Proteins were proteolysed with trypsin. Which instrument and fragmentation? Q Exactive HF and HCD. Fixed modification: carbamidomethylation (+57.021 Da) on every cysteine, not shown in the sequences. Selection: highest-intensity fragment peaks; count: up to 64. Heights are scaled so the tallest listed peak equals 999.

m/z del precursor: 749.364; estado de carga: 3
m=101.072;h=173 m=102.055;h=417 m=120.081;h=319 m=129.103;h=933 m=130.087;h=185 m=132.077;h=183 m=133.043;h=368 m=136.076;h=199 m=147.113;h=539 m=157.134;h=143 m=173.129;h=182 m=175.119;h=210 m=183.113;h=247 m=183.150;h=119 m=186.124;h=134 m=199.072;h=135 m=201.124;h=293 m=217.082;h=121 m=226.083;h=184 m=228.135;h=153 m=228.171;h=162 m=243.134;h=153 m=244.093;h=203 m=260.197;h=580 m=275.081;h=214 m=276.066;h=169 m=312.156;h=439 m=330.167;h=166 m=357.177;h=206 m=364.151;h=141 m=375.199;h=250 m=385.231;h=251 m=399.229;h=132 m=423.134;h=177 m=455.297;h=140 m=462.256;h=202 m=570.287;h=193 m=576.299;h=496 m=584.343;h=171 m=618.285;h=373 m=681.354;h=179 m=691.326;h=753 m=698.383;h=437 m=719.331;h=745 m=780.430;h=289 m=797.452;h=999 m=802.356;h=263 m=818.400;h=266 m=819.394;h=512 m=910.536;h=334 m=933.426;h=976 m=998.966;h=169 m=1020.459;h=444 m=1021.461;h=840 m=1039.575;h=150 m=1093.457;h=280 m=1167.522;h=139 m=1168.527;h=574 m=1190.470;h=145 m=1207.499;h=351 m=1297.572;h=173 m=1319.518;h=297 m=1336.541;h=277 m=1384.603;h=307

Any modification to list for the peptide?
None.

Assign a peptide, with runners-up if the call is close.
VKNLENVIENCNQDNSDLK [confident]

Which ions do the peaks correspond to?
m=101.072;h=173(imm(Q)) m=102.055;h=417(imm(E)) m=120.081;h=319(unknown) m=129.103;h=933(y1-18) m=130.087;h=185(y1-17) m=132.077;h=183(unknown) m=133.043;h=368(imm(C(cam))) m=136.076;h=199(unknown) m=147.113;h=539(y1) m=157.134;h=143(unknown) m=173.129;h=182(unknown) m=175.119;h=210(unknown) m=183.113;h=247(unknown) m=183.150;h=119(unknown) m=186.124;h=134(unknown) m=199.072;h=135(unknown) m=201.124;h=293(unknown) m=217.082;h=121(unknown) m=226.083;h=184(int. EN-18) m=228.135;h=153(int. NL) m=228.171;h=162(b2) m=243.134;h=153(int. LE) m=244.093;h=203(int. EN) m=260.197;h=580(y2) m=275.081;h=214(int. NC) m=276.066;h=169(unknown) m=312.156;h=439(unknown) m=330.167;h=166(unknown) m=357.177;h=206(int. NLE) m=364.151;h=141(unknown) m=375.199;h=250(unknown) m=385.231;h=251(unknown) m=399.229;h=132(b7(2+)) m=423.134;h=177(unknown) m=455.297;h=140(b4) m=462.256;h=202(y4) m=570.287;h=193(unknown) m=576.299;h=496(y5) m=584.343;h=171(b5) m=618.285;h=373(unknown) m=681.354;h=179(b6-17) m=691.326;h=753(y6) m=698.383;h=437(b6) m=719.331;h=745(unknown) m=780.430;h=289(b7-17) m=797.452;h=999(b7) m=802.356;h=263(y7-17) m=818.400;h=266(unknown) m=819.394;h=512(unknown) m=910.536;h=334(b8) m=933.426;h=976(y8) m=998.966;h=169(unknown) m=1020.459;h=444(unknown) m=1021.461;h=840(unknown) m=1039.575;h=150(b9) m=1093.457;h=280(y9) m=1167.522;h=139(unknown) m=1168.527;h=574(unknown) m=1190.470;h=145(y10-17) m=1207.499;h=351(y10) m=1297.572;h=173(unknown) m=1319.518;h=297(y11-17) m=1336.541;h=277(y11) m=1384.603;h=307(unknown)

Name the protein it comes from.
Rootletin-like isoform X1 (LOC116290534, A0A6P8HCS5, Actinia tenebrosa), residues 1430 to 1448.

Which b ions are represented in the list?
b2, b4, b5, b6, b7, b8 and b9.

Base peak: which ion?
The annotation at m/z 797.452 is b7, which stands for the first 7 residues (VKNLENV), charge 1+.

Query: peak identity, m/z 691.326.
The ion observed at m/z 691.326 is y6. It represents the last 6 residues (DNSDLK), charge 1+.